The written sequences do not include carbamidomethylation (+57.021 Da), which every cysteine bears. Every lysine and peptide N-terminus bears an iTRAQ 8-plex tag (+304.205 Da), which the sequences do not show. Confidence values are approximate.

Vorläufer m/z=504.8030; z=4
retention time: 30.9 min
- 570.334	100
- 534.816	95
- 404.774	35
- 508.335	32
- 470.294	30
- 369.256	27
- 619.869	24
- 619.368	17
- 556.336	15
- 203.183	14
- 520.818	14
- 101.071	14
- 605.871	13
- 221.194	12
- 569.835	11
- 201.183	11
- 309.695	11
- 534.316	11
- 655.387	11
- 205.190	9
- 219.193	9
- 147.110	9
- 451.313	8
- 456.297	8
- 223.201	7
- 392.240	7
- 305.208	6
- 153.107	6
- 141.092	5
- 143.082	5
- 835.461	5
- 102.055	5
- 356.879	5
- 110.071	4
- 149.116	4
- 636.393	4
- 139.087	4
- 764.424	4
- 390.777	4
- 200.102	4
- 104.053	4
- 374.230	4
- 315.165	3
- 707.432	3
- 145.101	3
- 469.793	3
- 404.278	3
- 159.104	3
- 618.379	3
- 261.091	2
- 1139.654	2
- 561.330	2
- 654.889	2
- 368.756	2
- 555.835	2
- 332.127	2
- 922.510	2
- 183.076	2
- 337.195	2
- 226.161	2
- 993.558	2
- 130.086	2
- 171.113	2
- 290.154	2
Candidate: KAMEAVAAQGK
Confidence: 99%
Mods: only the fixed ones
Formula: C67[13C]21H154N23[15N]3O24S
Monoisotopic mass: 2015.1966 Da
Error: -6.8 ppm
Intensity explained: 64%
Backbone bonds with an ion: 10 of 10
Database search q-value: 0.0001
Assignments:
- y1 +K, 451.313
- y1^2, 226.161
- y2 +G, 508.335
- y3 +Q, 636.393
- y4 +A, 707.432
- b1^2 +K, 369.256
- b2^2 +A, 404.774
- b3^2 +M, 470.294
- b4^2 +E, 534.816
- b5 +A, 1139.654
- b5^2, 570.334
- b6^2 +V, 619.869
- b7^2 +A, 655.387
- y3-H2O, 618.379
- y3-NH3, 619.368
- b5-H2O^2, 561.330
- internal-AA, 143.082
- internal-AV, 171.113
- internal-AQ, 200.102
- internal-AME, 332.127
- imm Q, 101.071
- imm E, 102.055
- imm M, 104.053
- tag ion, 305.208

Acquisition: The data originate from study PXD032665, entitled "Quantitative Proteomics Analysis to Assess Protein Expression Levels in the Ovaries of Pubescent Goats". The specimen is from Capra hircus. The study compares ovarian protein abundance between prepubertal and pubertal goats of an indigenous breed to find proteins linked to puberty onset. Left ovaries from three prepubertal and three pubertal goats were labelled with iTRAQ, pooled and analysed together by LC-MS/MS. Conditions of this sample: strain: Anhui white goat; material: ovary; itraq mix: prepubertal and pubertal ovaries. The protein sample was treated with trypsin for digestion. Instrument used: Q Exactive HF.